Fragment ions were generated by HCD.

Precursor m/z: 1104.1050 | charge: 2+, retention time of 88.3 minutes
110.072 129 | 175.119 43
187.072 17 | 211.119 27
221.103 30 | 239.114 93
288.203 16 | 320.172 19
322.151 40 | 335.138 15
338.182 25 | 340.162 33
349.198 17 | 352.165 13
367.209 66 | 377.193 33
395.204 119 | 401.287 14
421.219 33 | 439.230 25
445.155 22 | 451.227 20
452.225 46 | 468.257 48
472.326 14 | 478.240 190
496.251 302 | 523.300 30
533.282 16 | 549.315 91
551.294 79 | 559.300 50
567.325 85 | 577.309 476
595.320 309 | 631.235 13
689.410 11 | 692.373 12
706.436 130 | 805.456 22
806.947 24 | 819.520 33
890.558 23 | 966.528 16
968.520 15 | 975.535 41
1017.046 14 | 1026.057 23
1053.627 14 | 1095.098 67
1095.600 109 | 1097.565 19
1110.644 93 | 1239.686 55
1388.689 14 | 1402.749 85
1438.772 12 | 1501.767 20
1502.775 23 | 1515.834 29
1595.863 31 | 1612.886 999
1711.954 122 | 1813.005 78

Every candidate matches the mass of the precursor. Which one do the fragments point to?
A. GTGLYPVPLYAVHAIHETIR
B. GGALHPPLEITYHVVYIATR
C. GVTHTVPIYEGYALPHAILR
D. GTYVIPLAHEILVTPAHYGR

C - GVTHTVPIYEGYALPHAILR.

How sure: 0.99
Marked peaks: imm. H at 110.07, y1 at 175.12, internal EG at 187.07, internal TH-CO at 211.12, internal TH-H2O at 221.10, internal TH at 239.11, y2 at 288.20, internal VTH-H2O at 320.17, internal THT-H2O at 322.15, internal VTH at 338.18, internal THT at 340.16, a4 at 367.21, b4-H2O at 377.19, b4 at 395.20, y3 at 401.29, internal VTHT at 439.23, a5 at 468.26, y4 at 472.33, b5-H2O at 478.24, b5 at 496.25, a6 at 567.33, b6-H2O at 577.31, b6 at 595.32, y6-NH3 at 689.41, b7 at 692.37, y6 at 706.44, b8 at 805.46, y14++ at 806.95, y7 at 819.52, y8 at 890.56, y17-H2O++ at 966.53, b9 at 968.52, y17++ at 975.54, b19++ at 1017.05, y18++ at 1026.06, y9 at 1053.63, parent-H2O++ at 1095.10, parent-H2O++ iso1 at 1095.60, b10 at 1097.57, y10 at 1110.64, y11 at 1239.69, b13 at 1388.69, y12 at 1402.75, b14 at 1501.77, b14 iso1 at 1502.78, y13 at 1515.83, y14-NH3 at 1595.86, y14 at 1612.89, y15 at 1711.95, y16 at 1813.01